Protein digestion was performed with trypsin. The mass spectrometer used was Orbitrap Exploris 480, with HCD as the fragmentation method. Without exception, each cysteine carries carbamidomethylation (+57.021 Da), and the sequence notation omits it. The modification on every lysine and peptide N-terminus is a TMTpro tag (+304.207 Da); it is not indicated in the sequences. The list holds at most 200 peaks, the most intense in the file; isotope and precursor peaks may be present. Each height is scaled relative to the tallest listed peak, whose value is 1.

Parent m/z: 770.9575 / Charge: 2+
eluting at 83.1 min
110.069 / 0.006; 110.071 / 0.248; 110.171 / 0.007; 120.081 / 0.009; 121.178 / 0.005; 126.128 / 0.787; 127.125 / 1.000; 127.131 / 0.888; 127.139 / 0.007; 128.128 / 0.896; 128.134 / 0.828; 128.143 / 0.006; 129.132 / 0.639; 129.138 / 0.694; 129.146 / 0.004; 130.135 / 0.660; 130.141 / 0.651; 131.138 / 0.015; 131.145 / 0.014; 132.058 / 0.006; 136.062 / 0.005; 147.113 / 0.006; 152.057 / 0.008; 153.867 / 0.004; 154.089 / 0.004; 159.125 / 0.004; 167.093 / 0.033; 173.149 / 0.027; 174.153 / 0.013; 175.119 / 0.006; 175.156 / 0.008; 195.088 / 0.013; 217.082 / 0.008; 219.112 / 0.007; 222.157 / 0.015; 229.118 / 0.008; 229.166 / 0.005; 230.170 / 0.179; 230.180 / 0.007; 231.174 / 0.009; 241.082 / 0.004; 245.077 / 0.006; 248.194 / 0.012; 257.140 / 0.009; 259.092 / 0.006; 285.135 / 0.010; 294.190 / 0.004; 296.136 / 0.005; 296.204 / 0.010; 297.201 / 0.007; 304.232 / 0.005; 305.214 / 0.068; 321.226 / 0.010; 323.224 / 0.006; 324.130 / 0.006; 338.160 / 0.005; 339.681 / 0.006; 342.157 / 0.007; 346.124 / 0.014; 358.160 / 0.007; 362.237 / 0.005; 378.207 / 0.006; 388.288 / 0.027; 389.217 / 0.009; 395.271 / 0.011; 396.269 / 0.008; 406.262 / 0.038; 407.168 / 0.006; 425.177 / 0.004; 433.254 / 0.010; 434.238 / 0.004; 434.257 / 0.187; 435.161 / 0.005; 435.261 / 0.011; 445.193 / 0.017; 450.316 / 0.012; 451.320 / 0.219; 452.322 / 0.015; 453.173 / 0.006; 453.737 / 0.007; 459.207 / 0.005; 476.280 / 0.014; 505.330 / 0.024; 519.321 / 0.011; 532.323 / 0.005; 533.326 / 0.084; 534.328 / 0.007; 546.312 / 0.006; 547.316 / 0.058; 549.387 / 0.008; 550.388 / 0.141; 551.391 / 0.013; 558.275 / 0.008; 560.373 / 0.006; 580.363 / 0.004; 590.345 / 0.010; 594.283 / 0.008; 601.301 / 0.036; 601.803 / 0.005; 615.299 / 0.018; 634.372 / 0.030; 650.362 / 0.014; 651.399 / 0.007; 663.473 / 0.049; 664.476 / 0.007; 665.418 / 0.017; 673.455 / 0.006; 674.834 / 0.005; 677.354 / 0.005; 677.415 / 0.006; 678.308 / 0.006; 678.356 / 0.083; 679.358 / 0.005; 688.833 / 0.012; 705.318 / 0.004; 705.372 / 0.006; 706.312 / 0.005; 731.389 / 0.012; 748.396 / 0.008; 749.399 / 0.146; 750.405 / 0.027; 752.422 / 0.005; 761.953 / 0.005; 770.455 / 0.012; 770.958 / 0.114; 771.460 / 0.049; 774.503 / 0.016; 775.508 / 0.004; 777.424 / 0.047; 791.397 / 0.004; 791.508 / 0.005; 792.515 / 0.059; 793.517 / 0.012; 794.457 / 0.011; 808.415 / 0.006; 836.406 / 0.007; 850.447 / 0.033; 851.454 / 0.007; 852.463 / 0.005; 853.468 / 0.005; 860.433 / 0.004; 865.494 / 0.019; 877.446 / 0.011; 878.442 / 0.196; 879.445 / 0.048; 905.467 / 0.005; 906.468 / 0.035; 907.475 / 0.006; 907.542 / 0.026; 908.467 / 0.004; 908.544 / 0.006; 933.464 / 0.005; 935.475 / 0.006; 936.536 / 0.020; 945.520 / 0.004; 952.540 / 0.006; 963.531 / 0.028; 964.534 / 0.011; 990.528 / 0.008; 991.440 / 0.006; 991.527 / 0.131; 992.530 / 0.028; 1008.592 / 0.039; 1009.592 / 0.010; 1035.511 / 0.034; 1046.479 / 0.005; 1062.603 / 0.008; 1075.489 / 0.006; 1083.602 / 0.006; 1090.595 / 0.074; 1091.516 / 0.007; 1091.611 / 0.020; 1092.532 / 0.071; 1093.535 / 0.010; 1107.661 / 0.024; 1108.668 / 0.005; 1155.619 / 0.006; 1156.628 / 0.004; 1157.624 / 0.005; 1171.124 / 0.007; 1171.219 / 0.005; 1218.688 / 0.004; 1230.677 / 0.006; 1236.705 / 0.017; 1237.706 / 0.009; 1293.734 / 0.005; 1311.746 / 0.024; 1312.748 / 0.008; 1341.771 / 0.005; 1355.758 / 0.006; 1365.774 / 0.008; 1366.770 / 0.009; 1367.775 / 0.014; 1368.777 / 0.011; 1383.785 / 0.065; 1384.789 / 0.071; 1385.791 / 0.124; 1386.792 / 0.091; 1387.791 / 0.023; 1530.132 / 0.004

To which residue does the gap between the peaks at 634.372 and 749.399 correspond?
The gap comes to 115.027. The residue that fits is aspartate (D), residue mass 115.027.

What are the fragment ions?
y(1): 451.320
y(2): 550.388
y(3): 663.473
y(4): 792.515
y(5): 907.542
y(6): 1008.592
y(7): 1107.661
b(1): 434.257
b(2): 533.326
b(3): 634.372
b(4): 749.399
b(5): 878.442
b(6): 991.527
b(7): 1090.595
y(4)-H2O: 774.503
b(4)-H2O: 731.389
b(5)-H2O: 860.433
a(1): 406.262
a(2): 505.330
a(5): 850.447
a(6): 963.531
a(7): 1062.603
prec-H2O 2+: 761.953
prec 2+: 770.958
internal TD: 217.082
internal DE: 245.077
internal TDE: 346.124
internal DEI: 358.160
internal VTDE: 445.193
internal TDEI: 459.207
whole tag: 305.214
reporter ion: 126.128
reporter ion: 127.125
reporter ion: 127.131
reporter ion: 127.139
reporter ion: 128.128
reporter ion: 128.134
reporter ion: 128.143
reporter ion: 129.132
reporter ion: 129.138
reporter ion: 130.135
reporter ion: 130.141
reporter ion: 131.138
reporter ion: 131.145
b(1) M+1: 435.261
y(1) M+1: 452.322
b(2) M+1: 534.328
y(2) M+1: 551.391
y(3) M+1: 664.476
b(4) M+1: 750.405
prec 2+ M+1: 771.460
y(4)-H2O M+1: 775.508
y(4) M+1: 793.517
a(5) M+1: 851.454
a(5) M+2: 852.463
a(5) M+3: 853.468
b(5) M+1: 879.445
y(5) M+1: 908.544
a(6) M+1: 964.534
b(6) M+1: 992.530
y(6) M+1: 1009.592
y(7) M+1: 1108.668

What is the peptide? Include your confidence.
EVTDEIVK
Conf.: 99%
Probable second peptide in the scan: GNAMVEEGHFAAEDVK, charge 3, m/z 771.40; its peaks: b(2) 476.280, b(3) 547.316, y(3) 665.418, b(4) 678.356, b(5) 777.424, y(4) 794.457, y(5) 865.494, b(6) 906.468, y(6) 936.536, b(7) 1035.511, y(7) 1083.602, b(8) 1092.532